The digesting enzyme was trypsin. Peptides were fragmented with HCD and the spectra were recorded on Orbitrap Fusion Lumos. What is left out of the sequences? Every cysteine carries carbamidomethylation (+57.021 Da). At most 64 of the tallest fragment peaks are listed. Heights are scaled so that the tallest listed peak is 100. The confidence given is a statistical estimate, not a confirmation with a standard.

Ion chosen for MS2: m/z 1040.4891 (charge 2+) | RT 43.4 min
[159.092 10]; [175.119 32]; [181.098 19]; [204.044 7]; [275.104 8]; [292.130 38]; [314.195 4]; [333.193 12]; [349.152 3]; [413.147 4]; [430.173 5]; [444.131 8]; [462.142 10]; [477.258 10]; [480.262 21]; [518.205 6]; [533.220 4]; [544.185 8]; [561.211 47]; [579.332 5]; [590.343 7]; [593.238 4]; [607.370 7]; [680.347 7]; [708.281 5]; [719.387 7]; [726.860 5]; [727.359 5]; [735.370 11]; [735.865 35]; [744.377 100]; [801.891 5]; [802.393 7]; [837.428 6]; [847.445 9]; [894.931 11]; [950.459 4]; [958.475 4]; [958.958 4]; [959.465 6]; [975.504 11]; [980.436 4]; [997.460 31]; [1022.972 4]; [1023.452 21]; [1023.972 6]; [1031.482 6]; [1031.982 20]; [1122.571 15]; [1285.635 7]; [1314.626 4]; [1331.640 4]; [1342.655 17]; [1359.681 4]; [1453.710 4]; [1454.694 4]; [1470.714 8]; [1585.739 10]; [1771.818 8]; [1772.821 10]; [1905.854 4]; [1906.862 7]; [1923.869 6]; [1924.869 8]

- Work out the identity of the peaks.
  175.119 is y1+ +R, 607.370 is y4+ +IYR, 1359.681 is y10+, 680.347 is y10++, 744.377 is y11++ +Q, 801.891 is y12++ +D, 894.931 is y13++ +W, 958.958 is y14++ +Q, 292.130 is b2+ +YQ, 593.238 is b4+ +WD, 1905.854 is b14+, 314.195 is y2-NH3+, 477.258 is y3-NH3+, 590.343 is y4-NH3+, 719.387 is y5-NH3+, 847.445 is y6-NH3+, 975.504 is y7-NH3+, 1122.571 is y8-NH3+, 1285.635 is y9-NH3+, 1342.655 is y10-NH3+, 1470.714 is y11-NH3+, 735.370 is y11-H2O++, 735.865 is y11-NH3++, 1585.739 is y12-NH3+, 1771.818 is y13-NH3+, 275.104 is b2-NH3+, 1031.482 is precursor-H2O++, 1031.982 is precursor-NH3++, 349.152 is int. QGY, 430.173 is int. QWD, 159.092 is W immonium, 802.393 is y12++ isotope, 959.465 is y14++ isotope, 1772.821 is y13-NH3+ isotope, 1906.862 is b14+ isotope

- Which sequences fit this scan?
  YQWDQGYFQQEIYRR
Assignment confidence: secure

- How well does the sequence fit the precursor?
  Using the theoretical m/z of 1040.4872, one obtains an error of +1.8 ppm.

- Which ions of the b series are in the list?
  b2, b4 and b14.

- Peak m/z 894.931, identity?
  m/z 894.931, ion y13++, the last 13 residues (WDQGYFQQEIYRR), charge 2+.

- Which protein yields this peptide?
  Photosystem II CP47 reaction center protein (psbB, P56777), residues 273 to 287.